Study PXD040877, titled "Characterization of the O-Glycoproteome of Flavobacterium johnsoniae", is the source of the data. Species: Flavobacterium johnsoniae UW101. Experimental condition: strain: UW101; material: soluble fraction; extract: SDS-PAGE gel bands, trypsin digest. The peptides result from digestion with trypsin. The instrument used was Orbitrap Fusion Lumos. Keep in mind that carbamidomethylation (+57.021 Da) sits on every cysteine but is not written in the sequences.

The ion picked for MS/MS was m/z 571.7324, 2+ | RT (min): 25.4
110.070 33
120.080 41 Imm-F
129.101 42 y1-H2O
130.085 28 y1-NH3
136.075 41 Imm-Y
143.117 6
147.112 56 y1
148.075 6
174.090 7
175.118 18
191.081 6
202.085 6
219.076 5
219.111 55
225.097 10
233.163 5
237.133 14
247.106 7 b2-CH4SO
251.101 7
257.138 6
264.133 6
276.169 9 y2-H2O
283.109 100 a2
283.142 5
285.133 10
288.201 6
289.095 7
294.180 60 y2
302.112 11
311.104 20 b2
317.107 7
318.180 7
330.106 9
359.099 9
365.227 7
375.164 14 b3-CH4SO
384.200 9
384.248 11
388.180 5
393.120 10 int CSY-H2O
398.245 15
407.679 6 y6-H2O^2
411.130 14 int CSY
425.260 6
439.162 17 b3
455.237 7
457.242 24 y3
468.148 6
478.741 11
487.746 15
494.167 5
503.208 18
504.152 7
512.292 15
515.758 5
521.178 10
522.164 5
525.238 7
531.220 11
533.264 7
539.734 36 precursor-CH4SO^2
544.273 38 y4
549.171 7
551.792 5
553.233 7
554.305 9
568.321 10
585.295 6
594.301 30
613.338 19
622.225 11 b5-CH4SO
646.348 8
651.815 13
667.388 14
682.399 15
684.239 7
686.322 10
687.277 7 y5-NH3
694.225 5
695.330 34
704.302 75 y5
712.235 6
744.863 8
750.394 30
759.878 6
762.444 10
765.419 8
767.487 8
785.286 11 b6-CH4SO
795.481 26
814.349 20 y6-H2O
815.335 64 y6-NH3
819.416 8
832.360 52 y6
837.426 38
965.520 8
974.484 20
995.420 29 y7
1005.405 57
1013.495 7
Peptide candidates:
  M[+15.9949]YQCSYFK, 99%
Molecular formula: C51H71N11O15S2
Monoisotopic mass: 1141.4573 Da
From protein: 2-succinyl-5-enolpyruvyl-6-hydroxy-3-cyclohexene-1-carboxylate synthase (menD, A5FG67)
Neutral mass: 1141.450 Da
Order taken from the database: none
Likely co-fragmented peptide: KVHFLGLVSDGGVHSHTSHLR (4+, m/z 571.55): 175.118: y1; 288.201: y2; 365.227: b3; 425.260: y3; 512.292: b4; 613.338: y5; 682.399: b6; 750.394: y6; 795.481: b7; 837.426: y7; 974.484: y8